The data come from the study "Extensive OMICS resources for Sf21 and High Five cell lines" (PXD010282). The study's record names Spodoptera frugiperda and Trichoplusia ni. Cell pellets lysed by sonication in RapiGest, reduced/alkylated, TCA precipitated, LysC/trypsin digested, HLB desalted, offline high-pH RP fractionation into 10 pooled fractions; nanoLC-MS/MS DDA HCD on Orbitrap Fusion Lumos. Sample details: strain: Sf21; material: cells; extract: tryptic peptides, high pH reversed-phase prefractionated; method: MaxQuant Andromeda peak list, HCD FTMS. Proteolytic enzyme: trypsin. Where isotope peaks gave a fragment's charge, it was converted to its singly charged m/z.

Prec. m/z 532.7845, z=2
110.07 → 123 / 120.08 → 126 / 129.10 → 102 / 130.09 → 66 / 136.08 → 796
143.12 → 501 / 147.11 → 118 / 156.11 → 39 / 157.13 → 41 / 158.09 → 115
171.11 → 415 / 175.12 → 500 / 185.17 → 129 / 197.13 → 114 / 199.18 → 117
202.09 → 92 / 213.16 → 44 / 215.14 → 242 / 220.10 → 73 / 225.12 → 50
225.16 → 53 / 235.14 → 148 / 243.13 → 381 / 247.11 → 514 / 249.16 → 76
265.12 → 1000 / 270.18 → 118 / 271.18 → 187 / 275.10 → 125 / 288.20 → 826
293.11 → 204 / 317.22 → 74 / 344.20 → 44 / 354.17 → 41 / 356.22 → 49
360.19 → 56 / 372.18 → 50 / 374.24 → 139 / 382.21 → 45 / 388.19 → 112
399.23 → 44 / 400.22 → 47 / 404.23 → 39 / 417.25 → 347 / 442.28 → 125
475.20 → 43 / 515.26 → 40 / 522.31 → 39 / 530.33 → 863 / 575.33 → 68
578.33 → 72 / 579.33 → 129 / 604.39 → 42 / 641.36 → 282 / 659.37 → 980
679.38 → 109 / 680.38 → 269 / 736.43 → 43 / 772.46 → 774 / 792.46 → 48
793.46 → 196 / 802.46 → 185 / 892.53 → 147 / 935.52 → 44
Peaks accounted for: 136.08 Y immonium, 158.09 y1-NH3, 175.12 y1, 215.14 internal LE-CO, 225.12 internal LE-H2O, 243.13 internal LE, 265.12 a2, 271.18 y2-NH3, 275.10 b2-H2O, 288.20 y2, 293.11 b2, 354.17 internal ELE-H2O, 356.22 internal LEL, 372.18 internal ELE, 388.19 b3-H2O, 399.23 y3-H2O, 400.22 y3-NH3, 417.25 y3, 530.33 y4, 641.36 y5-H2O, 659.37 y5, 772.46 y6, 935.52 y7
First choice: EYLELELR
Probability: 99%
Mods: none
Molecular formula: C48H77N11O16
Precursor mass error: -0.5 ppm
Bond coverage: 7 of 7
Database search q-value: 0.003
Neutral mass: 1063.554 Da